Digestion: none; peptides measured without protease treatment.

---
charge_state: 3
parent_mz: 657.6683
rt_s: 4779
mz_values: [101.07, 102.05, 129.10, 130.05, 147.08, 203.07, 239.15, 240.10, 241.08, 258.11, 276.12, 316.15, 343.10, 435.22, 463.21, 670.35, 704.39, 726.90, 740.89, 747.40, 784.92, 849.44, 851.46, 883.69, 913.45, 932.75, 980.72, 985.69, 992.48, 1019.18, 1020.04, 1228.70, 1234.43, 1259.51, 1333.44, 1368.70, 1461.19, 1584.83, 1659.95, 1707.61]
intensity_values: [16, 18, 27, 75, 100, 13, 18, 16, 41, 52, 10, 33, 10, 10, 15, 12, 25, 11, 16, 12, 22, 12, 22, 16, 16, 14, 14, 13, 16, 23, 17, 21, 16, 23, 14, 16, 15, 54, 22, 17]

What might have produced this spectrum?
* SDLFKLFKDLGCLSQEQ 0.99

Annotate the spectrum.
y1 at 147.08, y1-NH3 at 130.05, y2-H2O at 258.11, b3 at 316.15, b6 at 704.39, b7 at 851.46, immonium E at 102.05, immonium Q at 101.07, b13++ at 740.89, b4 at 463.21, b2 at 203.07, a4 at 435.22, y2 at 276.12